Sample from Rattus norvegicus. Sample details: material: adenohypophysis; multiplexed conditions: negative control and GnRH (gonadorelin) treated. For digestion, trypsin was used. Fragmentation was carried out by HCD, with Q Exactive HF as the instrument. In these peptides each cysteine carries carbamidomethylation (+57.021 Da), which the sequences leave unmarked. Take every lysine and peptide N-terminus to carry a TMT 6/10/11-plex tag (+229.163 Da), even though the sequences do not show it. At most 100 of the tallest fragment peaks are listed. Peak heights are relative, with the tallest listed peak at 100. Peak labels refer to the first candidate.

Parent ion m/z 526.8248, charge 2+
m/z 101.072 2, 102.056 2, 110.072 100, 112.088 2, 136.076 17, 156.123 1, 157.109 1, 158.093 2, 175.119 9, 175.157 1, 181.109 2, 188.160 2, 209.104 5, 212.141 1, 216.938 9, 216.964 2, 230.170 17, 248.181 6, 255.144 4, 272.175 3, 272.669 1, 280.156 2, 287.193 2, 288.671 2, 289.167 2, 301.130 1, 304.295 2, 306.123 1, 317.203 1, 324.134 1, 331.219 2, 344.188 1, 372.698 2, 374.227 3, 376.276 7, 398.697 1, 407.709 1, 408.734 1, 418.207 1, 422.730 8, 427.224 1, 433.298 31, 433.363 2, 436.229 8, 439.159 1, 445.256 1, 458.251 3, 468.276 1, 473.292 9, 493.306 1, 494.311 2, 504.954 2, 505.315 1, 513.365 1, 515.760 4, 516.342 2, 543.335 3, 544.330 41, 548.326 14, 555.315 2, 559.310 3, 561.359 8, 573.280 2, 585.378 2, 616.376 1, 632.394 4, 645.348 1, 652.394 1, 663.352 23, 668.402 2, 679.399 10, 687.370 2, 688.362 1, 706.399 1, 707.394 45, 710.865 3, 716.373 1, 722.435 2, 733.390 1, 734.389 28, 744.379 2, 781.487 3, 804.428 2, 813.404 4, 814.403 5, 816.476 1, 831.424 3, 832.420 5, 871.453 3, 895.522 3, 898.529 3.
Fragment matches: {"imm H": 110.072, "imm R-NH3": 112.088, "y1-H2O": 157.109, "y1-NH3": 158.093, "y1": 175.119, "intact tag": 230.170, "y2-NH3": 255.144, "y2": 272.175, "b1": 331.219, "b2": 468.276, "b3": 555.315, "y5": 585.378, "b4": 668.402, "y6": 722.435, "b5": 781.487}
Call: THSIIPR [near certain, 99%]
PTMs: only the fixed ones; Theoretical neutral mass: 1051.6341 Da; Precursor mass error: +0.9 ppm; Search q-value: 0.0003; Measured neutral mass: 1051.635 Da